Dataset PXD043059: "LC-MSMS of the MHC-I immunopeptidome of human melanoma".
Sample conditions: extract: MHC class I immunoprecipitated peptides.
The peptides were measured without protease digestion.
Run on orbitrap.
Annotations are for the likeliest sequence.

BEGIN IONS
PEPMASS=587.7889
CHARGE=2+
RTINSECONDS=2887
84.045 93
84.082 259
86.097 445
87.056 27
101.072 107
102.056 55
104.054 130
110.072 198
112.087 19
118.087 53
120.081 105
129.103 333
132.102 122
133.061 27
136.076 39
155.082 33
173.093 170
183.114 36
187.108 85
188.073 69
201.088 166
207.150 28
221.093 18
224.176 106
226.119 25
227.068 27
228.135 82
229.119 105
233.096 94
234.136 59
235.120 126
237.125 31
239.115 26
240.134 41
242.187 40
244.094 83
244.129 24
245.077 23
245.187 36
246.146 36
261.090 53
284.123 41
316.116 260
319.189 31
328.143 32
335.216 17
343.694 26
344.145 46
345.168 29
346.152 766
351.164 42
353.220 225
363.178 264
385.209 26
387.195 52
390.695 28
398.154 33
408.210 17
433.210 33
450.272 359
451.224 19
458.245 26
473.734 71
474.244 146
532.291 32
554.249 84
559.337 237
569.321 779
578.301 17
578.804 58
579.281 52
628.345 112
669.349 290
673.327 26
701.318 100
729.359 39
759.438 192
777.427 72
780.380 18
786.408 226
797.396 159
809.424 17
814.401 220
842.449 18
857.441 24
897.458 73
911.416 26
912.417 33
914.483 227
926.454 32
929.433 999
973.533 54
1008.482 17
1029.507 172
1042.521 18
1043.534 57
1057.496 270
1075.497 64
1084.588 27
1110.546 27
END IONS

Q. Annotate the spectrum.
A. imm. E-H2O = 84.045, imm. L/I = 86.097, imm. Q = 101.072, imm. E = 102.056, imm. M = 104.054, imm. H = 110.072, imm. R-NH3 = 112.087, y1 = 118.087, imm. F = 120.081, y2-H2O = 228.135, y2-NH3 = 229.119, a2 = 233.096, y2 = 246.146, b2 = 261.090, y3-NH3 = 344.145, b5++ = 351.164, b3 = 398.154, RFID internal = 532.291, b4 = 554.249, parent-NH3++ = 579.281, a5 = 673.327, b5 = 701.318, y6 = 777.427, a6 = 786.408, b6 = 814.401, y7-NH3 = 897.458, b7-H2O = 911.416, b7-NH3 = 912.417, y7 = 914.483, b7 = 929.433, y8 = 1043.534, b8 = 1057.496

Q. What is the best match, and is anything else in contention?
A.
1. MEHRFIDQV (confidence 0.99)

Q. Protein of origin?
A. Protein prenyltransferase alpha subunit repeat-containing protein 1 (PTAR1, Q7Z6K3), residues 369 to 377.

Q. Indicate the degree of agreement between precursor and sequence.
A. With a calculated m/z of 587.7873, the error comes to +2.7 ppm.

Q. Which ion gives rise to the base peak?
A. m/z 929.433, ion b7, the first 7 residues (MEHRFID), charge 1+.